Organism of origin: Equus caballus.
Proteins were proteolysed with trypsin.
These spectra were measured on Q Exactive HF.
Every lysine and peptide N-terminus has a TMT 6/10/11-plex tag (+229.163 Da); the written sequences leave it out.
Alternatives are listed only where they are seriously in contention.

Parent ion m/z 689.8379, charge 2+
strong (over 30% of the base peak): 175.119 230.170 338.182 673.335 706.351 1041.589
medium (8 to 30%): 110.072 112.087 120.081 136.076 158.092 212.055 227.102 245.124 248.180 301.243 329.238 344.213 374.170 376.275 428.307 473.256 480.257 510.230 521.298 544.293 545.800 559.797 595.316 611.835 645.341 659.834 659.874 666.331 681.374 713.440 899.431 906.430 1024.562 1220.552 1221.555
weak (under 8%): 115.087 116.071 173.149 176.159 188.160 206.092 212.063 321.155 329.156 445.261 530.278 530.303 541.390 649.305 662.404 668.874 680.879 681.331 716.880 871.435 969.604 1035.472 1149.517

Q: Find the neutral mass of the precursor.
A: Take the m/z, subtract 1.00728, multiply what remains by 2, and you get 1377.661 Da.

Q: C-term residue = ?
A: Arginine (R)

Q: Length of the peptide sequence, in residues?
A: Number of residues: 10.

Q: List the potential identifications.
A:
1) NEAEPEFASR - high

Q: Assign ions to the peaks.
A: {"112.087": "imm. R-NH3", "120.081": "imm. F", "158.092": "y1-NH3+", "175.119": "y1+", "230.170": "intact tag", "245.124": "y2-NH3+", "344.213": "b1+", "374.170": "int. PEF", "445.261": "a2+", "473.256": "b2+", "480.257": "y4+", "544.293": "b3+", "645.341": "a4+", "673.335": "b4+", "681.331": "prec-NH3++", "706.351": "y6+", "871.435": "a6+", "899.431": "b6+", "906.430": "y8+", "1035.472": "y9+"}
Probably mixed in: VVLGDRGDYR (2+), giving y2+ 338.182, b2+ 428.307, y4+ 510.230, b3+ 541.390, y5+ 666.331, b5+ 713.440, b8+ 1041.589